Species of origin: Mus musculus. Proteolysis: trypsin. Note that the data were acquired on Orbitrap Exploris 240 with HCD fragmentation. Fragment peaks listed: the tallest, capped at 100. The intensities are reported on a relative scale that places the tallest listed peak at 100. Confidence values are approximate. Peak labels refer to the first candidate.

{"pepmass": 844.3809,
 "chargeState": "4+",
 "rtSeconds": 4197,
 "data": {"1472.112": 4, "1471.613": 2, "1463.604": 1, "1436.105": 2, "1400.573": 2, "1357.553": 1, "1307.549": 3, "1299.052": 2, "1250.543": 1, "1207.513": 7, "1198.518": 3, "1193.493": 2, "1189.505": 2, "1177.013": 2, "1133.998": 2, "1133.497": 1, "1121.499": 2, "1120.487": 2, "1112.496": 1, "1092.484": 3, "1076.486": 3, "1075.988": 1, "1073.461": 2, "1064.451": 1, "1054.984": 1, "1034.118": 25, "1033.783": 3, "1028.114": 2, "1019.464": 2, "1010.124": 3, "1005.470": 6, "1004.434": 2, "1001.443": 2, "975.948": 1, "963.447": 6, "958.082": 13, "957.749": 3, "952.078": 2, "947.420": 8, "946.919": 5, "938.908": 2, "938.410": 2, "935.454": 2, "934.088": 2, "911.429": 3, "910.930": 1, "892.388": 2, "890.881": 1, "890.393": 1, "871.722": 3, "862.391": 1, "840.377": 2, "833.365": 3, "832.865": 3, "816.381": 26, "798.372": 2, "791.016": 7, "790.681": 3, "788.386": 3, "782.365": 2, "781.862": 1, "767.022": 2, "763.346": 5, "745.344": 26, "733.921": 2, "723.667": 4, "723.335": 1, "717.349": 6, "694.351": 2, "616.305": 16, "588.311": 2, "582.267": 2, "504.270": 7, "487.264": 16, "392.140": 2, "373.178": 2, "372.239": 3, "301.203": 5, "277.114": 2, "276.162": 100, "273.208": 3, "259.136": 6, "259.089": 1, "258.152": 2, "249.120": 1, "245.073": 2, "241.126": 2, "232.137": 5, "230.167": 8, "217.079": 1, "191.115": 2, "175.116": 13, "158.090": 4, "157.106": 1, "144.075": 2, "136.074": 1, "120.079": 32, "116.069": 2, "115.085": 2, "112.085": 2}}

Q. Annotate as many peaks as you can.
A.
y(1) +R	175.12
y(2) +T	276.16
y(4) +ID	504.27
y(7) +GSD	763.35
y(8) +E	892.39
y(9) +L	1005.47
y(10) +D	1120.49
y(18)^3	723.34
b(1) +[+229.1629]-A	301.20
b(2) +A	372.24
b(3) +D	487.26
b(4) +E	616.31
b(5) +E	745.34
b(6) +A	816.38
b(7) +F	963.45
b(8) +E	1092.48
b(9) +D	1207.51
b(18)^3	790.68
b(21)^3 +LEG	890.39
b(23)^3 +SD	957.75
b(25)^3 +ID	1033.78
y(1)-H2O	157.11
y(1)-NH3	158.09
y(2)-H2O	258.15
y(2)-NH3	259.14
y(3)-H2O	373.18
y(15)-NH3^2	910.93
y(18)-NH3^2	1075.99
y(19)-NH3^2	1133.50
y(24)-NH3^2	1436.11
b(6)-H2O	798.37
b(9)-H2O	1189.51
b(18)-NH3^2	1177.01
a(1)	273.21
a(4)	588.31
a(5)	717.35
a(6)	788.39
a(7)	935.45
internal SE	217.08
internal DE	245.07
internal FE-CO	249.12
internal EE	259.09
internal FE	277.11
internal FED	392.14
imm(R-NH3)	112.09
imm(F)	120.08
imm(Y)	136.07
tag ion	230.17
b(18)^3 13C	791.02
y(15)-NH3^2 13C	911.43
y(18)-NH3^2 13C	1076.49
y(10) 13C	1121.50
y(19)-NH3^2 13C	1134.00

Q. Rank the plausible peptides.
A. [+229.1629]-AADEEAFEDNSEEYIRRDLEGSDIDTR, probability 99%

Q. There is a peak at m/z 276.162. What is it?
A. You are looking at y(2) at m/z 276.162, which corresponds to the last 2 residues (TR), charge 1+.

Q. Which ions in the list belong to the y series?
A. y1, y2, y4, y7, y8, y9, y10 and y18.

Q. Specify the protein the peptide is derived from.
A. Exportin-2 (Cse1l, Q9ERK4), residues 356 to 382.

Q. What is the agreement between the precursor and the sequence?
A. Error in ppm: -13.0 (calculated m/z 844.3919).